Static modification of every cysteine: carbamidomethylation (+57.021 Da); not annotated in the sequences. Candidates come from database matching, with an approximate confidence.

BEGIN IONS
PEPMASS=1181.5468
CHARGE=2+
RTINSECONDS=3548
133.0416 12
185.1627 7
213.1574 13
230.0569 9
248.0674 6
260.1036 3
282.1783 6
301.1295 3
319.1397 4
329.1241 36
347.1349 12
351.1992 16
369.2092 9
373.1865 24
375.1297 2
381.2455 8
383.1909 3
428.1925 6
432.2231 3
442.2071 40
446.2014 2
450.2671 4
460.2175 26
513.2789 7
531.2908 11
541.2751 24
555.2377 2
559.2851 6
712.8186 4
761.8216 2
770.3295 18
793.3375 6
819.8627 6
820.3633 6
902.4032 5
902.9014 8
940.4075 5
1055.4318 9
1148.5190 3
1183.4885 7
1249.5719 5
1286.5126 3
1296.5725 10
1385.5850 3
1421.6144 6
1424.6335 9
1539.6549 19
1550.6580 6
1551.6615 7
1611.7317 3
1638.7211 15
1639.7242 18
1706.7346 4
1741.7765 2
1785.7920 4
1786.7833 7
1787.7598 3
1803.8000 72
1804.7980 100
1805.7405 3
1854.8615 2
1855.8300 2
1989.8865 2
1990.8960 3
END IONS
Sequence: LVCSVPGVEGDTHFDQLQDVF
Estimated confidence: good
Modifications: only the fixed ones
Precursor error: -6.6 ppm
Explained intensity: 66%
Protein match: Semaphorin-3B (SEMA3B, Q13214)
Protein's organism: Homo sapiens
Measured neutral mass: 2361.079 Da
Residues whose order the peaks leave open: L1-V2, G7-V8, G10-D11, H13-Q16, Q18-F21
Peak assignments: y9 at 1148.5190, y10 +T at 1249.5719, y12 +GD at 1421.6144, y13 +E at 1550.6580, y15 +GV at 1706.7346, y16 +P at 1803.8000, y16²⁺ at 902.4032, y18 +SV at 1989.8865, b2 +LV at 213.1574, b3 +C at 373.1865, b4 +S at 460.2175, b5 +V at 559.2851, b16 at 1741.7765, b17 +L at 1854.8615, y16-H2O at 1785.7920, y16-NH3 at 1786.7833, b4-H2O at 442.2071, b5-H2O at 541.2751, a2 at 185.1627, a4 at 432.2231, a5 at 531.2908, internal-VCS-H2O at 329.1241, internal-VCS at 347.1349, internal-PGVE at 383.1909, internal-VCSV at 446.2014, internal-PGVEGD at 555.2377, immonium C(cam) at 133.0416, y16²⁺ isotope at 902.9014, y13 isotope at 1551.6615, y16 isotope at 1804.7980, y18 isotope at 1990.8960

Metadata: Source species: Homo sapiens. The fragments were produced by HCD.